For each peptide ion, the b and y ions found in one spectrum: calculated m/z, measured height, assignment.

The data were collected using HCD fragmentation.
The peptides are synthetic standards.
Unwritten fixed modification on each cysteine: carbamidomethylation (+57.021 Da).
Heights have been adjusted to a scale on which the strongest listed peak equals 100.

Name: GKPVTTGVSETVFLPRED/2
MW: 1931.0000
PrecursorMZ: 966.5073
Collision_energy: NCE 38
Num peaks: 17
134.045 3 y1
186.124 35 b2
283.176 7 b3
419.188 7 y3
516.241 86 y4
629.325 30 y5
776.394 41 y6
875.462 25 y7
976.510 47 y8
1105.552 23 y9
1192.584 100 y10
1291.653 20 y11
1348.674 70 y12
1449.722 60 y13
1550.770 62 y14
1649.838 15 y15
1746.891 9 y16

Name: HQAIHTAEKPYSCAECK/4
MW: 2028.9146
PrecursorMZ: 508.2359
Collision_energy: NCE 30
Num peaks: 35
147.113 19 y1
266.125 27 b2
294.156 85 b5^2+
307.143 69 y2
334.131 4 y5^2+
337.162 31 b3
344.680 31 b6^2+
371.865 4 b10^3+
380.198 8 b7^2+
426.219 12 b11^3+
436.186 12 y3
444.720 19 b8^2+
450.246 100 b4
455.230 4 b12^3+
507.223 31 y4
507.705 35 y8^2+
527.566 19 y13^3+
532.253 8 b14^3+
571.752 15 y9^2+
575.267 19 b15^3+
587.305 15 b5
588.940 8 y15^3+
628.610 8 b16^3+
631.626 12 y16^3+
636.273 12 y10^2+
667.254 42 y5
671.792 38 y11^2+
722.316 77 y12^2+
754.286 65 y6
790.845 12 y13^2+
797.875 8 b14^2+
862.396 12 b15^2+
888.432 4 b8
917.349 19 y7
1014.402 73 y8

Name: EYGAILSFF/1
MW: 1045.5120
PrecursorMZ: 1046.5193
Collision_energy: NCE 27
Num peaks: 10
313.155 34 y2
350.135 22 b3
400.187 8 y3
421.172 100 b4
513.271 10 y4
534.256 97 b5
626.355 9 y5
647.340 31 b6
734.372 19 b7
881.440 15 b8

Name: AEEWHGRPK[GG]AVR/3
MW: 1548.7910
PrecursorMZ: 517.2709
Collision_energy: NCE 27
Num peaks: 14
175.119 3 y1
201.087 31 b2
330.130 17 b3
342.711 3 y5^2+
420.762 4 y6^2+
433.699 8 b7^2+
449.272 60 y7^2+
516.209 3 b4
517.802 93 y8^2+
610.842 62 y9^2+
653.268 7 b5
675.363 100 y10^2+
688.347 2 b11^2+
739.884 15 y11^2+

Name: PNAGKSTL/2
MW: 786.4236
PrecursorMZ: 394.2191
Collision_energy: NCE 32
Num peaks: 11
132.102 50 y1
212.103 100 b2
233.150 24 y2
283.140 22 b3
328.672 17 b7^2+
340.162 17 b4
448.277 23 y4
468.257 13 b5
505.298 33 y5
576.335 45 y6
690.378 59 y7

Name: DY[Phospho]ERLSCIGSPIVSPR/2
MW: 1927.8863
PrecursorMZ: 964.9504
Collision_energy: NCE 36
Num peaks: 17
175.119 68 y1
272.172 78 y2
359.064 39 b2
359.204 63 y3
458.272 21 y4
644.208 38 b4
668.409 60 y6
721.401 43 y13^2+
755.441 18 y7
812.462 69 y8
907.437 100 y15^2+
1085.577 44 y10
1117.438 22 b8
1172.609 77 y11
1174.460 15 b9
1285.693 48 y12
1570.697 15 b13

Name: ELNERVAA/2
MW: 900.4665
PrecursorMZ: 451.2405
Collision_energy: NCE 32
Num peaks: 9
161.092 14 y2
243.134 5 b2
260.160 2 y3
416.262 15 y4
545.304 23 y5
642.321 21 b5
659.347 100 y6
741.389 4 b6
772.431 9 y7

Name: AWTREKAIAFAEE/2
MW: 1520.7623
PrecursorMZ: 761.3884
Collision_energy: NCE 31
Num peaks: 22
148.060 41 y1
258.124 43 b2
277.103 38 y2
348.140 42 y3
359.171 4 b3
422.227 10 b7^2+
478.769 20 b8^2+
495.209 26 y4
514.288 25 b9^2+
515.273 11 b4
566.246 16 y5
587.822 39 b10^2+
623.341 41 b11^2+
644.315 15 b5
687.862 59 b12^2+
772.410 37 b6
843.447 47 b7
956.531 100 b8
1027.568 86 b9
1174.637 48 b10
1245.674 27 b11
1264.653 10 y11

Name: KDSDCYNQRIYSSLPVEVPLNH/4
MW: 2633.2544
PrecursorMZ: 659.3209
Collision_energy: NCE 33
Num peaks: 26
156.077 26 y1
240.632 21 y4^2+
244.129 5 b2
270.120 28 y2
290.166 2 y5^2+
331.161 2 b3
383.204 7 y3
446.188 7 b4
452.748 30 y8^2+
480.257 100 y4
579.325 19 y5
584.246 9 b9^2+
606.219 2 b5
640.788 10 b10^2+
708.367 21 y6
722.320 9 b11^2+
765.836 9 b12^2+
769.282 2 b6
807.436 9 y7
809.352 35 b13^2+
865.894 44 b14^2+
883.325 1 b7
904.489 8 y8
914.420 3 b15^2+
963.954 5 b16^2+
1028.476 5 b17^2+

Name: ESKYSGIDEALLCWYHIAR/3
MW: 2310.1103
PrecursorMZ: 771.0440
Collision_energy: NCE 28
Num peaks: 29
175.119 9 y1
217.082 2 b2
246.156 9 y2
248.653 5 y4^2+
330.185 4 y5^2+
345.177 2 b3
359.240 9 y3
423.224 4 y6^2+
496.299 19 y4
503.240 12 y7^2+
505.227 4 b9^2+
508.240 5 b4
559.782 7 y8^2+
616.324 5 y9^2+
651.842 4 y10^2+
659.362 19 y5
765.378 100 b7
773.877 4 y12^2+
845.442 23 y6
858.930 5 y14^2+
880.405 4 b8
902.446 16 y15^2+
983.978 11 y16^2+
1005.472 39 y7
1080.484 9 b10
1118.556 21 y8
1193.568 5 b11
1231.641 9 y9
1302.678 2 y10

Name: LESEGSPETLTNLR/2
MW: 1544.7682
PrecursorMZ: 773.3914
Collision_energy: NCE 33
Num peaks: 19
175.119 10 y1
243.134 30 b2
288.203 3 y2
330.166 8 b3
402.246 5 y3
459.209 1 b4
472.264 13 y8^2+
503.294 12 y4
515.780 2 y9^2+
603.262 2 b6
616.378 10 y5
717.425 17 y6
846.468 7 y7
943.521 100 y8
1030.553 15 y9
1087.574 36 y10
1216.617 9 y11
1303.649 28 y12
1432.691 2 y13

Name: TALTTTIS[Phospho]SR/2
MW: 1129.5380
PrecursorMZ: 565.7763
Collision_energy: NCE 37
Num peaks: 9
173.092 100 b2
175.119 20 y1
262.151 16 y2
286.176 13 b3
387.224 3 b4
429.149 5 y3
643.281 4 y5
744.329 7 y6
845.376 6 y7

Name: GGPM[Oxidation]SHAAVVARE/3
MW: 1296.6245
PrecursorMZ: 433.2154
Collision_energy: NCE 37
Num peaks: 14
115.050 23 b2
148.060 26 y1
212.103 5 b3
304.162 45 y2
375.199 50 y3
426.738 24 y8^2+
470.254 11 y9^2+
474.267 100 y4
573.336 64 y5
592.298 8 y11^2+
644.373 79 y6
715.410 55 y7
852.469 10 y8
939.501 12 y9